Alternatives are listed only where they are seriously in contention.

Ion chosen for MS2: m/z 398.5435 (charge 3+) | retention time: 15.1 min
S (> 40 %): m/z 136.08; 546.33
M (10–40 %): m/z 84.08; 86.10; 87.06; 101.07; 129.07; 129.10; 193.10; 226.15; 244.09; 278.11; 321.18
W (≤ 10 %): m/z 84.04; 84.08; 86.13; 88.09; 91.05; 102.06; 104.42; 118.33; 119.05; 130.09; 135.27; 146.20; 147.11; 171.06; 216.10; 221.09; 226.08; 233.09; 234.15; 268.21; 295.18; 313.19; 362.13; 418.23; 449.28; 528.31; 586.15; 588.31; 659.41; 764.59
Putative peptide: AGYNEIPKSSK
Probability: 99%
PTMs: none; Formula: C52H84N14O18; Error: -0.1 ppm; Intensity explained: 88%; Backbone bonds with an ion: 7 of 10; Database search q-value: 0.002; Protein: Matrix extracellular phosphoglycoprotein (Mepe, Q9ES02); Order not fixed by the main ion series: A1-G2, Y3-E5
Ions assigned:
immonium E-H2O	84.04
immonium K-NH3	84.08
immonium L/I	86.10
immonium N	87.06
a(2)	101.07
immonium E	102.06
b(2)	129.07
y(1)-H2O	129.10
y(1)-NH3	130.09
immonium Y	136.08
y(1)	147.11
int(GY-CO)	193.10
int(NE-CO)	216.10
int(GY)	221.09
int(NE-H2O)	226.08
int(PK)	226.15
y(2)	234.15
int(NE)	244.09
int(YN)	278.11
int(PKS-H2O)	295.18
int(PKS)	313.19
y(3)	321.18
y(4)	449.28
y(5)-H2O	528.31
y(5)	546.33
y(6)	659.41

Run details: The biological material was derived from Rattus rattus. Enzyme used for proteolysis: trypsin. The mass spectrometer was Q Exactive HF.